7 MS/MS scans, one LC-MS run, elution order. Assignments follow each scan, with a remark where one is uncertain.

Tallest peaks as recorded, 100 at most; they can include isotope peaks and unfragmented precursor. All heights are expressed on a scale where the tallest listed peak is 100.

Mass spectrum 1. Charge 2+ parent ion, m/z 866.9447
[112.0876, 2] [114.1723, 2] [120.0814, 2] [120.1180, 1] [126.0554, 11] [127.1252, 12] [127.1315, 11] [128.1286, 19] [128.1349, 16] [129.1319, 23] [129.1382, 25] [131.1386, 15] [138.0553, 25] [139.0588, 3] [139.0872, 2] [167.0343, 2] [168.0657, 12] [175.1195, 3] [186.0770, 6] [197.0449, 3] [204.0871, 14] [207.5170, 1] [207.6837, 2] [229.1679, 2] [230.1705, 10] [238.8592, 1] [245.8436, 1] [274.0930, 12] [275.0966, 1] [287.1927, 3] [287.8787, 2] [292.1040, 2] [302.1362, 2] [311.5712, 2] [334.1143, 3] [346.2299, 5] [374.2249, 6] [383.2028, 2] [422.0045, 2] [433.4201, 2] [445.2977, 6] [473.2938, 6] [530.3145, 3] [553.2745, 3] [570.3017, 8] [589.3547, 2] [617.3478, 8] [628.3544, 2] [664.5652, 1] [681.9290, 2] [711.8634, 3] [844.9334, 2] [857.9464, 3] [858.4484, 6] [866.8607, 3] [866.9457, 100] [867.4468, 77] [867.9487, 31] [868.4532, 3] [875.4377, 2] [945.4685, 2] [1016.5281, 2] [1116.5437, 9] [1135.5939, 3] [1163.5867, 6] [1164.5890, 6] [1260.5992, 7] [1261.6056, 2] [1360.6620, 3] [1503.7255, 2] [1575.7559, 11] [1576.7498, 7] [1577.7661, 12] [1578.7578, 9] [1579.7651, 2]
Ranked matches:
- [TMT6plex]-GSVGSP[Oxidation]GATGFP[Oxidation]GPAGR, likely
Peak annotations: immonium R-NH3 = 112.0876, immonium F = 120.0814, reporter = 127.1252, reporter = 127.1315, reporter = 128.1286, reporter = 128.1349, reporter = 129.1319, reporter = 129.1382, reporter = 131.1386, y1 = 175.1195, cleaved tag = 230.1705, b1 = 287.1927, a2 = 346.2299, b2 = 374.2249, y4-NH3 = 383.2028, a3 = 445.2977, b3 = 473.2938, b4 = 530.3145, y6-NH3 = 553.2745, y6 = 570.3017, a5 = 589.3547, b5 = 617.3478, prec-H2O++ = 857.9464, b8 = 858.4484, prec++ = 866.9457, prec++ isotope = 867.4468, prec++ 2nd isotope = 867.9487, prec++ 3rd isotope = 868.4532, y9 = 875.4377, b10 = 1016.5281, y12 = 1116.5437, a11 = 1135.5939, b11 = 1163.5867, b11 isotope = 1164.5890, y14 = 1260.5992, y14 isotope = 1261.6056

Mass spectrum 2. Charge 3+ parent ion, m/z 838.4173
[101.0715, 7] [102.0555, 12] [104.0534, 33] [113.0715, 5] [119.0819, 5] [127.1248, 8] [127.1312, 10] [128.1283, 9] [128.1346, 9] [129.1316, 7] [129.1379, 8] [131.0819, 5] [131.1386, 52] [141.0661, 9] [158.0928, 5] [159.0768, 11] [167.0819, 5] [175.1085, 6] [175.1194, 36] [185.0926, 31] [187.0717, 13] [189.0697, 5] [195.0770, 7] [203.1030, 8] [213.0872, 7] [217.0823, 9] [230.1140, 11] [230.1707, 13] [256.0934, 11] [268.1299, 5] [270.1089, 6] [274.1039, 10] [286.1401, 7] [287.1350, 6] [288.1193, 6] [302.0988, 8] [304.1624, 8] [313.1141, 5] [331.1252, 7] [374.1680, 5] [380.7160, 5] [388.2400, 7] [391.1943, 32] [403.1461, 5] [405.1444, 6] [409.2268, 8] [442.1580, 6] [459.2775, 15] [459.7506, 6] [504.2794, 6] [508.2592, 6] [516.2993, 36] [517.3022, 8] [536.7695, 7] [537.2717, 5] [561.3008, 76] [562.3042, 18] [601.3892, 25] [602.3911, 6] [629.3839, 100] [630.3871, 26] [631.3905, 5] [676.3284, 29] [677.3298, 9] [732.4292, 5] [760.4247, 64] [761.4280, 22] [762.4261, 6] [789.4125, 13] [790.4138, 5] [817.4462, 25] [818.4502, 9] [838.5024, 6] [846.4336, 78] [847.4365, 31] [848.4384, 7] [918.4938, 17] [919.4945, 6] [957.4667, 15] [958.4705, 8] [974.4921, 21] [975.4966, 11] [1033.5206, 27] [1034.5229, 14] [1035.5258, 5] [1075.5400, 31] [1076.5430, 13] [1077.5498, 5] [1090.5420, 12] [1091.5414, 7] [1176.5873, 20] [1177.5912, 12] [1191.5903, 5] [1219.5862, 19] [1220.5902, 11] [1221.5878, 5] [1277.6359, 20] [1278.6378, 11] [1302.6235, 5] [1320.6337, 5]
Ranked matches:
- [TMT6plex]-GTAGLM[Oxidation]GTDGETTTQGLDGLSER via the M+1 peak, very likely
Molecular formula: C98[13C]4H171N28[15N]O42S
Peak annotations: immonium Q = 101.0715, immonium E = 102.0555, immonium M = 104.0534, reporter = 127.1248, reporter = 127.1312, reporter = 128.1283, reporter = 128.1346, reporter = 129.1316, reporter = 129.1379, internal GT-CO = 131.0819, reporter = 131.1386, internal GT-H2O = 141.0661, y1-NH3 = 158.0928, internal GT = 159.0768, internal TT-CO = 175.1085, y1 = 175.1194, internal TT-H2O = 185.0926, internal GE = 187.0717, internal TT = 203.1030, internal TD = 217.0823, internal TQ = 230.1140, cleaved tag = 230.1707, internal GTD-H2O = 256.0934, internal GET-H2O = 270.1089, internal GTD = 274.1039, internal GLD = 286.1401, y2-NH3 = 287.1350, internal GET = 288.1193, internal DGE = 302.0988, y2 = 304.1624, internal GTDG = 331.1252, y3-NH3 = 374.1680, b2 = 388.2400, y3 = 391.1943, internal TDGE = 403.1461, b3 = 459.2775, y4 = 504.2794, b4 = 516.2993, b4 isotope = 517.3022, y5 = 561.3008, y5 isotope = 562.3042, a5 = 601.3892, a5 isotope = 602.3911, b5 = 629.3839, b5 isotope = 630.3871, b5 2nd isotope = 631.3905, y6 = 676.3284, y6 isotope = 677.3298, y7 = 789.4125, y7 isotope = 790.4138, y8 = 846.4336, y8 isotope = 847.4365, y8 2nd isotope = 848.4384, y9-NH3 = 957.4667, y9-NH3 isotope = 958.4705, y9 = 974.4921, y9 isotope = 975.4966, y10 = 1075.5400, y10 isotope = 1076.5430, y10 2nd isotope = 1077.5498, y11 = 1176.5873, y11 isotope = 1177.5912, y12 = 1277.6359, y12 isotope = 1278.6378

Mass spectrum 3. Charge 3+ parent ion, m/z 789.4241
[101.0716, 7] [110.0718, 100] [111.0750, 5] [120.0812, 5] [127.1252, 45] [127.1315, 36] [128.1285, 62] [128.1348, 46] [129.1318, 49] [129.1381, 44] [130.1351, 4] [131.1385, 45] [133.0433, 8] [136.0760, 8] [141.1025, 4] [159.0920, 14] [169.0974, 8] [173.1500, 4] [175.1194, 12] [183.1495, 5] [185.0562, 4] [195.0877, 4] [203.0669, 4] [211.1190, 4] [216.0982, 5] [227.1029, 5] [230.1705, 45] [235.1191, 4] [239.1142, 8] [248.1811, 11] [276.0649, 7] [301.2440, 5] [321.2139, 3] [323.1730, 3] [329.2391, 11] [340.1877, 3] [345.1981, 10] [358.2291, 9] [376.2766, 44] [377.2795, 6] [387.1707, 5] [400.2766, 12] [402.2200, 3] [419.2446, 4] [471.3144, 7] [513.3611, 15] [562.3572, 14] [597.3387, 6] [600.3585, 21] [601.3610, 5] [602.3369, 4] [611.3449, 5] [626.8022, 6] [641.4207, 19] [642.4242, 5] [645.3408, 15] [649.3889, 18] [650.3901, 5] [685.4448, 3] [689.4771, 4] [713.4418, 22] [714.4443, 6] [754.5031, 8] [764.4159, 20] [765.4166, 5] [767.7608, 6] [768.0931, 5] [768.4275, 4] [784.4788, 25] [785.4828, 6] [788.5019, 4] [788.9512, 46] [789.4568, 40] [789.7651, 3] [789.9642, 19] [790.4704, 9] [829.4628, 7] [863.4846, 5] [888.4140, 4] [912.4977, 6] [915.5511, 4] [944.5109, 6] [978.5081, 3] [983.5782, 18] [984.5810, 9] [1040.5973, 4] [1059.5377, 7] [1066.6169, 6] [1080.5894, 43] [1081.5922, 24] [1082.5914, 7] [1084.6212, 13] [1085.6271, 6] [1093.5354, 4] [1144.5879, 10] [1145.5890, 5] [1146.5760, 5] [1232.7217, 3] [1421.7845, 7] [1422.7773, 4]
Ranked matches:
- [TMT6plex]-VAIQLNDTHPAM[Oxidation]AIPELMR via the M+1 peak, near certain
Molecular formula: C100[13C]4H174N27[15N]O30S2
Peak annotations: immonium Q = 101.0716, immonium H = 110.0718, immonium H isotope = 111.0750, reporter = 127.1252, reporter = 127.1315, reporter = 128.1285, reporter = 128.1348, reporter = 129.1318, reporter = 129.1381, reporter = 130.1351, reporter = 131.1385, y1 = 175.1194, cleaved tag = 230.1705, a1 = 301.2440, y5++ = 323.1730, b1 = 329.2391, internal IPE = 340.1877, internal PAM[Oxidation]A = 387.1707, b2 = 400.2766, y3-NH3 = 402.2200, y3 = 419.2446, b3 = 513.3611, b9-H2O++ = 602.3369, b9++ = 611.3449, b4 = 641.4207, b4 isotope = 642.4242, y5 = 645.3408, b5 = 754.5031, prec-CH4SO+++ = 767.7608, prec-CH4SO+++ isotope = 768.0931, prec-CH4SO+++ 2nd isotope = 768.4275, y7 = 829.4628, y8-CH4SO = 912.4977, b7 = 983.5782, b7 isotope = 984.5810, b8-H2O = 1066.6169, y10-CH4SO = 1080.5894, y10-CH4SO isotope = 1081.5922, y10-CH4SO 2nd isotope = 1082.5914, b8 = 1084.6212, b8 isotope = 1085.6271, y10 = 1144.5879, y10 isotope = 1145.5890

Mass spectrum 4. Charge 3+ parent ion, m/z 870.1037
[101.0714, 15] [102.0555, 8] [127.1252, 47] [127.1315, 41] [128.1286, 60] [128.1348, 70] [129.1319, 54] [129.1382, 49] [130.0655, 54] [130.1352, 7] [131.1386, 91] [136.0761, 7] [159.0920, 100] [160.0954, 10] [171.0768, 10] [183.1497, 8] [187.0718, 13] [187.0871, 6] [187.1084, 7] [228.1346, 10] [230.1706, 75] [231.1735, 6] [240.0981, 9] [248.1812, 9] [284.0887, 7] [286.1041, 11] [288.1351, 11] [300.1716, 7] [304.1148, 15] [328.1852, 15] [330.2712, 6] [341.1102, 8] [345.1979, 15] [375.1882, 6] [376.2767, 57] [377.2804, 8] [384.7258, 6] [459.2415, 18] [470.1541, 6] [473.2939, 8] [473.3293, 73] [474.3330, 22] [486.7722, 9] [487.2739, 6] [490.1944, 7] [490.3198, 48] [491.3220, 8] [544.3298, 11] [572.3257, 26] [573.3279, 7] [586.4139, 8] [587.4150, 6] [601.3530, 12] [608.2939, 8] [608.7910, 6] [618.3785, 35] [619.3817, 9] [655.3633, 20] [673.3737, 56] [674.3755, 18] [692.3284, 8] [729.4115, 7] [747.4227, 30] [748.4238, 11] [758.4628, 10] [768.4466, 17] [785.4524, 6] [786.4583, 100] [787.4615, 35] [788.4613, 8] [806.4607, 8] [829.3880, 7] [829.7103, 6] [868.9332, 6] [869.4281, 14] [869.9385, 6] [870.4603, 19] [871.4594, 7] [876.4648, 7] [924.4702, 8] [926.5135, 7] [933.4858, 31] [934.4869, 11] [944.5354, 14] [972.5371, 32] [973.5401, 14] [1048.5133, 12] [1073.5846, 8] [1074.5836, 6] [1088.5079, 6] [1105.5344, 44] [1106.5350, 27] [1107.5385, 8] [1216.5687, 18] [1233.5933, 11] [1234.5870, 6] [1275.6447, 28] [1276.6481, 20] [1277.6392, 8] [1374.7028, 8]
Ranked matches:
- [TMT6plex]-DNLTLWTSDVQGDGEEQNK[TMT6plex] via the M+1 peak, near certain
Molecular formula: C105[13C]8H177N27[15N]2O41
Peak annotations: immonium Q = 101.0714, immonium E = 102.0555, reporter = 127.1252, reporter = 127.1315, reporter = 128.1286, reporter = 128.1348, reporter = 129.1319, reporter = 129.1382, reporter = 130.1352, reporter = 131.1386, immonium W = 159.0920, immonium W isotope = 160.0954, internal GE = 187.0718, internal NL = 228.1346, cleaved tag = 230.1706, cleaved tag isotope = 231.1735, internal TSD-H2O = 286.1041, internal WT = 288.1351, internal LW = 300.1716, internal TSD = 304.1148, b1 = 345.1979, y1 = 376.2767, y1 isotope = 377.2804, b2 = 459.2415, y2-NH3 = 473.2939, internal WTSD = 490.1944, y2 = 490.3198, y2 isotope = 491.3220, a3 = 544.3298, b3 = 572.3257, b3 isotope = 573.3279, y3-NH3 = 601.3530, y9-H2O++ = 608.2939, y9-H2O++ isotope = 608.7910, y3 = 618.3785, y3 isotope = 619.3817, b4-H2O = 655.3633, b4 = 673.3737, b4 isotope = 674.3755, y4-H2O = 729.4115, y4 = 747.4227, y4 isotope = 748.4238, a5 = 758.4628, b5-H2O = 768.4466, b5 = 786.4583, b5 isotope = 787.4615, b5 2nd isotope = 788.4613, y5 = 876.4648, y6 = 933.4858, y6 isotope = 934.4869, b6 = 972.5371, b6 isotope = 973.5401, y7 = 1048.5133, b7 = 1073.5846, b7 isotope = 1074.5836, y8-NH3 = 1088.5079, y8 = 1105.5344, y8 isotope = 1106.5350, y8 2nd isotope = 1107.5385, y9-NH3 = 1216.5687, y9 = 1233.5933, y9 isotope = 1234.5870, b9 = 1275.6447, b9 isotope = 1276.6481, b10 = 1374.7028

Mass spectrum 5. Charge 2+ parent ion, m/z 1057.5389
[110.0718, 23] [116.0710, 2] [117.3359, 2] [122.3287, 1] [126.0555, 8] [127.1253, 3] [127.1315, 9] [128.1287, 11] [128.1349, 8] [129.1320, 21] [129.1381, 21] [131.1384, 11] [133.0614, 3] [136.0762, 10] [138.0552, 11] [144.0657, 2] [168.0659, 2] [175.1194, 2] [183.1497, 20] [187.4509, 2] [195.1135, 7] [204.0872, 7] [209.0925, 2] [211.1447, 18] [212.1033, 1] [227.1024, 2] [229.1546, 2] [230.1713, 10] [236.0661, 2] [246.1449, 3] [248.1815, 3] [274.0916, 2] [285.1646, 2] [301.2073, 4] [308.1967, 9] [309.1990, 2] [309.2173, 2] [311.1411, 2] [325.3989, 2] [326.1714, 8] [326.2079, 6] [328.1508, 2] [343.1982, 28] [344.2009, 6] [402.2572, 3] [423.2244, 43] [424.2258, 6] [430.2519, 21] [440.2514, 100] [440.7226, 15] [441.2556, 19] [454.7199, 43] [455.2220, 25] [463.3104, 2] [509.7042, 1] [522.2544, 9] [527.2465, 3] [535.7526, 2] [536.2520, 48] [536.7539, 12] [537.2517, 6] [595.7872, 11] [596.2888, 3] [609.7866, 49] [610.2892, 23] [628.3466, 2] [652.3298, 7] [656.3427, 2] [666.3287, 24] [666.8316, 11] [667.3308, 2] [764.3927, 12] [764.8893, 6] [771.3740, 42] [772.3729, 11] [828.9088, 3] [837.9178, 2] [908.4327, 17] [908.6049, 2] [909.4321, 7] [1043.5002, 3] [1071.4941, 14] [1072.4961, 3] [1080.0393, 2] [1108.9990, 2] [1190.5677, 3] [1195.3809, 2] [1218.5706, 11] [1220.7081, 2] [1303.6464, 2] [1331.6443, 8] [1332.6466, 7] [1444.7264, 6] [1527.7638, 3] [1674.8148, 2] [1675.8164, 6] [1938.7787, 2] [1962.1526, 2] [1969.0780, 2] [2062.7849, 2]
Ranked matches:
- [TMT6plex]-AEPEDHYFLLTEPPLN, near certain
Molecular formula: C95[13C]4H145N20[15N]O30
Peak annotations: immonium H = 110.0718, reporter = 127.1253, reporter = 127.1315, reporter = 128.1287, reporter = 128.1349, reporter = 129.1320, reporter = 129.1381, reporter = 131.1384, y1 = 133.0614, immonium Y = 136.0762, internal PL-CO = 183.1497, internal PP = 195.1135, internal EP-H2O = 209.0925, internal PL = 211.1447, internal EP = 227.1024, cleaved tag = 230.1713, y2 = 246.1449, b1 = 301.2073, internal PPL = 308.1967, internal PPL isotope = 309.1990, internal YF = 311.1411, y3-NH3 = 326.1714, internal TEP = 328.1508, y3 = 343.1982, y3 isotope = 344.2009, a2 = 402.2572, y4-NH3 = 423.2244, internal YFL = 424.2258, b2 = 430.2519, y4 = 440.2514, y4 isotope = 441.2556, b8++ = 609.7866, b8++ isotope = 610.2892, y6-H2O = 652.3298, b4 = 656.3427, b9++ = 666.3287, b9++ isotope = 666.8316, b9++ 2nd isotope = 667.3308, b11-H2O++ = 764.3927, b11-H2O++ isotope = 764.8893, b5 = 771.3740, b5 isotope = 772.3729, b12-H2O++ = 828.9088, b12++ = 837.9178, b6 = 908.4327, b6 isotope = 909.4321, a7 = 1043.5002, b7 = 1071.4941, b7 isotope = 1072.4961, a8 = 1190.5677, b8 = 1218.5706, a9 = 1303.6464, b9 = 1331.6443, b9 isotope = 1332.6466, b10 = 1444.7264, b11-H2O = 1527.7638, b12 = 1674.8148

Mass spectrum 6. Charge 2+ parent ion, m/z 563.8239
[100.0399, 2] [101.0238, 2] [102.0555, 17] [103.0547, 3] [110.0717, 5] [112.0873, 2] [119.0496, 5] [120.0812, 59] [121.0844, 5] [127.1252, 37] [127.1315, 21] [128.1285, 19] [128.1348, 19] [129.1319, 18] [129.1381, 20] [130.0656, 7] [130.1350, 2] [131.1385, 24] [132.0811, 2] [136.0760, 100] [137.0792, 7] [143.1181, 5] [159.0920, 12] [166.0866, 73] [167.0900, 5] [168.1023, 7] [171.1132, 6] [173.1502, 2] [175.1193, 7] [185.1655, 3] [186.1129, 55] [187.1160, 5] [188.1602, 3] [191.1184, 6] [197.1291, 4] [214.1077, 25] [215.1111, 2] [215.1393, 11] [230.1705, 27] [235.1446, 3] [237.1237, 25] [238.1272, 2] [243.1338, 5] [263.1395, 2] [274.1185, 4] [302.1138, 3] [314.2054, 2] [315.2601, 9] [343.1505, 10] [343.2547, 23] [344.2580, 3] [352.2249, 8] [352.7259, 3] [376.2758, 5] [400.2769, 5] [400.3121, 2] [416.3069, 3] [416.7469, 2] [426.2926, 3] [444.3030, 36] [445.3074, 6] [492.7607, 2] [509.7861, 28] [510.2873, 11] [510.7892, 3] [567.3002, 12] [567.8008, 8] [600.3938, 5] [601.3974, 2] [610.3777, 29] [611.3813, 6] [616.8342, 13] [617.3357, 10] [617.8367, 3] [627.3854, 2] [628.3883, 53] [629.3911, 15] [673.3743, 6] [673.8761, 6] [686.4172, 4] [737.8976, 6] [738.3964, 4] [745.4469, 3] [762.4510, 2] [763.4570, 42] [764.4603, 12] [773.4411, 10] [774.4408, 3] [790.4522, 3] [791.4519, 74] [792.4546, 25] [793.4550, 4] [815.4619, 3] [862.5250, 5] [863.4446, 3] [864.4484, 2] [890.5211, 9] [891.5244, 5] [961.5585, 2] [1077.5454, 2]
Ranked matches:
- [TMT6plex]-ITPSYVAF, near certain
Molecular formula: C52[13C]4H84N9[15N]O14
Peak annotations: immonium F = 120.0812, immonium F isotope = 121.0844, reporter = 127.1252, reporter = 127.1315, reporter = 128.1285, reporter = 128.1348, reporter = 129.1319, reporter = 129.1381, reporter = 130.1350, reporter = 131.1385, immonium Y = 136.0760, immonium Y isotope = 137.0792, internal VA-CO = 143.1181, y1 = 166.0866, y1 isotope = 167.0900, internal VA = 171.1132, cleaved tag = 230.1705, internal YV-CO = 235.1446, y2 = 237.1237, y2 isotope = 238.1272, internal YV = 263.1395, a1 = 315.2601, b1 = 343.2547, b1 isotope = 344.2580, a2 = 416.3069, b2-H2O = 426.2926, b2 = 444.3030, b2 isotope = 445.3074, a4 = 600.3938, a4 isotope = 601.3974, b4-H2O = 610.3777, b4-H2O isotope = 611.3813, b4 = 628.3883, b4 isotope = 629.3911, a5 = 763.4570, a5 isotope = 764.4603, b5-H2O = 773.4411, b5-H2O isotope = 774.4408, b5 = 791.4519, b5 isotope = 792.4546, b5 2nd isotope = 793.4550, a6 = 862.5250, b6 = 890.5211, b6 isotope = 891.5244, b7 = 961.5585

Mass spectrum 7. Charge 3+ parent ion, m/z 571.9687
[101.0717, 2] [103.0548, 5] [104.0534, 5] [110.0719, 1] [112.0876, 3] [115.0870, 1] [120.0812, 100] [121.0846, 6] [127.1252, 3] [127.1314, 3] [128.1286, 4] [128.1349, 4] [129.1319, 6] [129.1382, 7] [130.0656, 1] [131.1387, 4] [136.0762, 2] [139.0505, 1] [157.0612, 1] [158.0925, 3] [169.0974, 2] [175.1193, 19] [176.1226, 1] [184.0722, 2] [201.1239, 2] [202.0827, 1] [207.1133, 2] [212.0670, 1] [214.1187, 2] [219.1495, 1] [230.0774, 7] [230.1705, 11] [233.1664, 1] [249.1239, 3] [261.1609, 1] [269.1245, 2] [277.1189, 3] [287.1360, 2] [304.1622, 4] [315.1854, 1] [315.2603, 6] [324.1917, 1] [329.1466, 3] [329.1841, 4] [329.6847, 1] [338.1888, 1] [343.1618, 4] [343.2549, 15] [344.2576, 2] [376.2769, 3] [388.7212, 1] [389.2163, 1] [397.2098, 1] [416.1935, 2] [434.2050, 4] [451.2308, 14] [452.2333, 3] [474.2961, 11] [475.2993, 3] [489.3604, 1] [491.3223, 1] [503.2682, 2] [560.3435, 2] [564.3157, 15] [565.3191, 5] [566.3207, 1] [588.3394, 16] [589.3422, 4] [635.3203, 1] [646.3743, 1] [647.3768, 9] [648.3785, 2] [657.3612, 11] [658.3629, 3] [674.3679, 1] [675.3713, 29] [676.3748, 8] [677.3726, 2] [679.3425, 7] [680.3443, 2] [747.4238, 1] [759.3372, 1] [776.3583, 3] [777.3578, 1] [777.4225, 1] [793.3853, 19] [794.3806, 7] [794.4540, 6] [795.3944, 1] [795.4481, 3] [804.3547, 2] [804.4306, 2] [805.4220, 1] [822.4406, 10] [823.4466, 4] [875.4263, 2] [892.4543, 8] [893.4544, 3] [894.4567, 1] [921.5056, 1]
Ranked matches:
- [TMT6plex]-IMNSFVNDIFER, likely
- [TMT6plex]-IMNSFVNDLFER, long shot
Peak annotations for the leading candidate: immonium M = 104.0534, immonium R-NH3 = 112.0876, immonium F = 120.0812, immonium F isotope = 121.0846, reporter = 127.1252, reporter = 127.1314, reporter = 128.1286, reporter = 128.1349, reporter = 129.1319, reporter = 129.1382, reporter = 131.1387, y1-NH3 = 158.0925, y1 = 175.1193, y1 isotope = 176.1226, internal NS-H2O = 184.0722, internal NS = 202.0827, internal VN = 214.1187, internal ND = 230.0774, cleaved tag = 230.1705, internal IF-CO = 233.1664, internal FE-CO = 249.1239, internal IF = 261.1609, internal FE = 277.1189, y2-NH3 = 287.1360, y2 = 304.1622, a1 = 315.2603, internal VND = 329.1466, internal NDI = 343.1618, b1 = 343.2549, b1 isotope = 344.2576, y3-NH3 = 434.2050, y3 = 451.2308, y3 isotope = 452.2333, b2 = 474.2961, b2 isotope = 475.2993, a3 = 560.3435, y4 = 564.3157, y4 isotope = 565.3191, y4 2nd isotope = 566.3207, b3 = 588.3394, b3 isotope = 589.3422, a4 = 647.3768, a4 isotope = 648.3785, b4-H2O = 657.3612, b4-H2O isotope = 658.3629, b4 = 675.3713, b4 isotope = 676.3748, b4 2nd isotope = 677.3726, y5 = 679.3425, y5 isotope = 680.3443, y6-NH3 = 776.3583, y6-NH3 isotope = 777.3578, y6 = 793.3853, b5-H2O = 804.4306, b5 = 822.4406, b5 isotope = 823.4466, y7-NH3 = 875.4263, y7 = 892.4543, y7 isotope = 893.4544, y7 2nd isotope = 894.4567, b6 = 921.5056

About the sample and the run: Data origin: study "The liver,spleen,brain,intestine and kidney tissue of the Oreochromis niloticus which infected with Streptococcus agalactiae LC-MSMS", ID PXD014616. The sample under study is from Oreochromis niloticus niloticus. Recorded for this sample: fraction: 5. Protein cleavage by trypsin. Spectra were recorded on Q Exactive using HCD fragmentation.